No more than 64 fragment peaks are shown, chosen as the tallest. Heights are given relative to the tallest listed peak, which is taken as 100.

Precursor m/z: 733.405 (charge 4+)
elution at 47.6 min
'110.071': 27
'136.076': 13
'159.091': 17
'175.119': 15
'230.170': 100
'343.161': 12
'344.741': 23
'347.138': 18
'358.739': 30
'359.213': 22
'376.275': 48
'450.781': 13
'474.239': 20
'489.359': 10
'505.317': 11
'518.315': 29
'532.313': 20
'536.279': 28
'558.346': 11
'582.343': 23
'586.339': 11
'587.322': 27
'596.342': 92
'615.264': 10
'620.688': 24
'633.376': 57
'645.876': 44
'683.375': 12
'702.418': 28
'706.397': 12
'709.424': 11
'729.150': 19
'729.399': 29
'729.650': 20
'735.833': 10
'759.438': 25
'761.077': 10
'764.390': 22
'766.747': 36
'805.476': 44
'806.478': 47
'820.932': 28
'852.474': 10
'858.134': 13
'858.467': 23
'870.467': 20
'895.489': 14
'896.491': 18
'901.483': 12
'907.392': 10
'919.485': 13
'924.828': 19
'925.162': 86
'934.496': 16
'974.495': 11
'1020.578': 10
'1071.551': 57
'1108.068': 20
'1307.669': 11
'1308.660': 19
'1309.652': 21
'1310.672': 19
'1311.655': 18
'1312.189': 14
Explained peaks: 136.076 [imm(Y)] | 159.091 [imm(W)] | 230.170 [cleaved tag] | 358.739 [b(2)++] | 359.213 [b(1)] | 376.275 [y(1)] | 450.781 [b(4)++] | 505.317 [y(2)] | 532.313 [b(5)++] | 536.279 [y(7)++] | 596.342 [b(6)++] | 620.688 [b(11)+++] | 633.376 [y(3)] | 645.876 [b(7)++] | 702.418 [b(8)++] | 729.150 [prec-NH3++++] | 729.399 [prec-NH3++++ M+1] | 729.650 [prec-NH3++++ M+2] | 759.438 [b(9)++] | 764.390 [y(10)++] | 766.747 [b(15)+++] | 820.932 [y(11)++] | 852.474 [b(10)++] | 858.134 [y(17)+++] | 858.467 [y(17)+++ M+1] | 870.467 [y(12)++] | 934.496 [y(13)++] | 974.495 [y(6)] | 1071.551 [y(7)] | 1108.068 [y(16)++]
Proposed peptide: [TMT6plex]-EK[TMT6plex]PSYQVINWRPPEDQEK[TMT6plex] - 0.99
Calculated mass: 2929.5906 Da
Matched intensity: 57%
Bonds covered: 14 of 17
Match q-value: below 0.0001
Precursor neutral mass: 2929.591 Da
Order not fixed by the main ion series: P3-S4, P13-D15

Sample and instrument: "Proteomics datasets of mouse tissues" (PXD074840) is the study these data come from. Source species: Mus musculus. Recorded for this sample: strain: C57BL/6N; sex: male and female mixed in TMT set. Peptides were generated by digestion with trypsin. Acquisition details: instrument Orbitrap Exploris 240, fragmentation HCD.